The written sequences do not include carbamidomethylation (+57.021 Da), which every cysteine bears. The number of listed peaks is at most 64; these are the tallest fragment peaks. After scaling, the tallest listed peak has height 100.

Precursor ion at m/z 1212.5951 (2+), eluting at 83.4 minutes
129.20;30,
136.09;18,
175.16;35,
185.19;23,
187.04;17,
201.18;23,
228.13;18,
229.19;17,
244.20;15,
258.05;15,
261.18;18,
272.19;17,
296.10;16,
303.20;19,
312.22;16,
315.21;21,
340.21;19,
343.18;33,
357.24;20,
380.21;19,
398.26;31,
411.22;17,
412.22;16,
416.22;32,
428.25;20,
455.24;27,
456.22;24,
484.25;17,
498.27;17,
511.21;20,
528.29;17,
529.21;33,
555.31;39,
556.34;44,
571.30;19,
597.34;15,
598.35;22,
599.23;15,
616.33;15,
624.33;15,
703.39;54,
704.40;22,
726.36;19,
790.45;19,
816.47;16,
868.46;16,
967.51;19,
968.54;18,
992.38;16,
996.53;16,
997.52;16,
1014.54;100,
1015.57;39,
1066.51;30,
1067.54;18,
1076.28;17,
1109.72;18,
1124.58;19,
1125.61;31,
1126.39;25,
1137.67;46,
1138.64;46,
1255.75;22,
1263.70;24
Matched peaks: 1014.54 y9 | 703.39 y6 | 556.34 y5 | 1015.57 y9 isotope | 529.21 b6 | 1125.61 y10-NH3 | 398.26 y3 | 129.20 y1-H2O | 455.24 y4 | 1255.75 y11 | 704.40 y6 isotope | 511.21 b6-H2O | 357.24 b4 | 1124.58 y10-H2O | 380.21 y3-H2O | 261.18 y2 | 136.09 imm(Y) | 187.04 b2 | 272.19 a3 | 816.47 y7 | 997.52 y9-NH3 | 996.53 y9-H2O | 244.20 y2-NH3 | 624.33 b7-H2O
Best match: ADLGGDLSGGYYIQPTIFTGHNK, probability 0.99
Modified residues: none
Calculated mass: 2423.1757 Da
Share of listed intensity explained: 43%
Bond coverage: 11 of 22
Organism: Mycolicibacterium smegmatis
Stretches of unproven order: A1-D2, L3-G4, G5-D6, L7-Y12, I13-Q14, P15-T16, N22-K23

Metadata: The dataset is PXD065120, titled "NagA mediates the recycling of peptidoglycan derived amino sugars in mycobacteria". Sample source (organism): Mycolicibacterium smegmatis. Experimental condition: material: whole cells; medium: Middlebrook 7H9; time: mid-exponential phase (OD600 0.8); genotype: nagA deletion mutant. Enzyme: trypsin. Data acquired on Orbitrap Fusion. Expect fragment mass errors of up to 0.5 m/z.